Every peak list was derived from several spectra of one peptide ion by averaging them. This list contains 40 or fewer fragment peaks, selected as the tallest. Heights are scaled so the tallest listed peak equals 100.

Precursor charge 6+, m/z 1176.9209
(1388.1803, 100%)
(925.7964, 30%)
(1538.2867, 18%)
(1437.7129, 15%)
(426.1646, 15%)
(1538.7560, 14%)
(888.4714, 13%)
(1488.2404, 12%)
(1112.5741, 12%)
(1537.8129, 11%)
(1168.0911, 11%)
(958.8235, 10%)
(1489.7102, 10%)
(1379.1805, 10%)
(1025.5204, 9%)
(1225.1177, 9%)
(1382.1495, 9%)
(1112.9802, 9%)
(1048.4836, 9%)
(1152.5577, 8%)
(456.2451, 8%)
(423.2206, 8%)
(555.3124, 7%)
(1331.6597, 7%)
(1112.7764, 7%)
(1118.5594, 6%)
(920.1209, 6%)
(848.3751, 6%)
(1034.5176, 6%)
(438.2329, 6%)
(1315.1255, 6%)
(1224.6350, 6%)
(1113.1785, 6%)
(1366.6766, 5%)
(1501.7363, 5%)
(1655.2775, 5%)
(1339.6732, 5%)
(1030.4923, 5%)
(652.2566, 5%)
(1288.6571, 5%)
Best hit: DYFPEPVTVSWN[Deamidated]SGALTSGVHTFPAVLQSSGLYSLSSVVTVPSSSLGTQTYIC[Carbamidomethyl]NVNHKPSNTKVDK (outside chance); DYFPEPVTVSWNSGALTSGVHTFPAVLQ[Deamidated]SSGLYSLSSVVTVPSSSLGTQTYIC[Carbamidomethyl]NVNHKPSNTKVDK (outside chance)
The peaks do not settle the modification site.
Matched peaks (first sequence):
mz,ion
423.2206,y11 3+
426.1646,b3
456.2451,y12 3+
652.2566,b5
848.3751,b7
888.4714,y8
925.7964,y25 3+
958.8235,y26 3+
1025.5204,y28 3+
1030.4923,b9-H2O
1048.4836,b9
1152.5577,y20 2+
1331.6597,b25 2+
1339.6732,y24 2+
1379.1805,y25-H2O 2+
1388.1803,y25 2+
1437.7129,b27 2+
1488.2404,y27 2+
1501.7363,b28 2+
1537.8129,y28 2+

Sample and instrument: Peptide fragmentation: HCD.